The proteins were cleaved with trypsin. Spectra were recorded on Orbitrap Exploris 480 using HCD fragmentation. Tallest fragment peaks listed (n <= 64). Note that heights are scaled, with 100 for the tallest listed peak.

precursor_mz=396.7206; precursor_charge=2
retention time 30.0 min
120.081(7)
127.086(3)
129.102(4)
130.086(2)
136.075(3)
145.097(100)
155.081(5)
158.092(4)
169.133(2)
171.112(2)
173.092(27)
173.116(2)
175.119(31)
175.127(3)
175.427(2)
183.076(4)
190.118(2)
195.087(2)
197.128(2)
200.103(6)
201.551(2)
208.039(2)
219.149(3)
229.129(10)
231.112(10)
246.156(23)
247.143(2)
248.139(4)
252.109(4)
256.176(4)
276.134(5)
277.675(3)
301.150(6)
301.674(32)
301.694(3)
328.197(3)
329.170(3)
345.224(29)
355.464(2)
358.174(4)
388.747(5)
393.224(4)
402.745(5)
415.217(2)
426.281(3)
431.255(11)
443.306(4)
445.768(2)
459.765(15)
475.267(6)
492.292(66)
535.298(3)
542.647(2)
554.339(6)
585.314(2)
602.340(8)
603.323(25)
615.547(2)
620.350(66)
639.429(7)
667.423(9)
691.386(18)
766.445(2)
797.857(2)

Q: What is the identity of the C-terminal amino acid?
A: Arginine, written R.

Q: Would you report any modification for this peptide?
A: Nope.

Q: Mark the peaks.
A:
y1 +R: 175.119
y2 +A: 246.156
y3 +V: 345.224
y4 +F: 492.292
y5 +Q: 620.350
y6 +A: 691.386
b2 +TA: 173.092
b3 +Q: 301.150
y1-17: 158.092
y2-17: 229.129
y3-17: 328.197
y4-17: 475.267
y5-17: 603.323
b2-18: 155.081
a2: 145.097
int(VA): 171.112
int(AQ): 200.103
int(FV-28): 219.149
int(FV): 247.143
int(QF-28): 248.139
int(QF): 276.134
Imm-F: 120.081

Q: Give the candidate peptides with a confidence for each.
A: TAQFVAR
Assignment confidence: 0.99
Other candidates: none

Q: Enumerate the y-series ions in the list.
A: y1, y2, y3, y4, y5 and y6.

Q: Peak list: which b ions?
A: b2 and b3.

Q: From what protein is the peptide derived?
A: Splicing factor 3A subunit 1 (AXG93_4542s1050, A0A176W0I9), residues 74 to 80.

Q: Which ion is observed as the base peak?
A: m/z 145.097 represents a2, namely the first 2 residues (TA), charge 1+, minus CO.